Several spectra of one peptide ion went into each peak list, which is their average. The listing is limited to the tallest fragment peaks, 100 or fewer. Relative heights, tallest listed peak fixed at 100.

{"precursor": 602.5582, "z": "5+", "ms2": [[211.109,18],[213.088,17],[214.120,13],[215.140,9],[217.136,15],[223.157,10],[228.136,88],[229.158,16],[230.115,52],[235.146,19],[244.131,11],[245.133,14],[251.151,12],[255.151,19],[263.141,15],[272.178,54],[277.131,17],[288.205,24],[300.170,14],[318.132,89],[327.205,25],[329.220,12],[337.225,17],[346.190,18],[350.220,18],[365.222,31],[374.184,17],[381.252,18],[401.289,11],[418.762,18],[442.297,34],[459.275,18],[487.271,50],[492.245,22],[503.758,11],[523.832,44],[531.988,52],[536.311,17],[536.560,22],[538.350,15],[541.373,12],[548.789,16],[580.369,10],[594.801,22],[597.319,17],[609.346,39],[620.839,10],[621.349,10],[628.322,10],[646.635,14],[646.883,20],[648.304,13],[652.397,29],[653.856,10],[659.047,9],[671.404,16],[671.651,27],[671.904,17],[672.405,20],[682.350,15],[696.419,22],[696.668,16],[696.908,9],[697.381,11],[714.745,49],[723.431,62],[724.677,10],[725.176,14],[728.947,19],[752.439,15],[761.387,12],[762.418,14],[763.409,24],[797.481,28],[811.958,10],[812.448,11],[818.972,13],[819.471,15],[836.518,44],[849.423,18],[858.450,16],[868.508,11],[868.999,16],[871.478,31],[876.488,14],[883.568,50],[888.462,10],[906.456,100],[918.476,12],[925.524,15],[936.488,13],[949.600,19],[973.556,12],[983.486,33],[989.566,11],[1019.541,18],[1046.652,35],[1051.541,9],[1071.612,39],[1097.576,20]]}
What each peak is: 288.205 (y2) | 401.289 (y3) | 538.350 (y4) | 652.397 (y5) | 723.431 (y6) | 836.518 (y7) | 418.762 (y7++) | 949.600 (y8) | 1046.652 (y9) | 523.832 (y9++) | 580.369 (y10++) | 1071.612 (y19++) | 714.745 (y19+++) | 752.439 (y20+++) | 228.136 (b2) | 327.205 (b3) | 925.524 (b17++) | 211.109 (b2-NH3) | 973.556 (b18-NH3++) | 329.220 (internal-SLK)
Call: LNVVSLKIPALAERTEDIPLLANHLLR
Certainty: confident, 99%
Chemical formula: C136H234N38O38
Monoisotopic mass: 3007.7546 Da
Protein: Transcriptional regulatory protein GlrR (glrR, P0AFU4)
Protein positions: 297-323
Species: Escherichia coli

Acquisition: Organism(s): Escherichia coli. MS2 fragmentation method: HCD.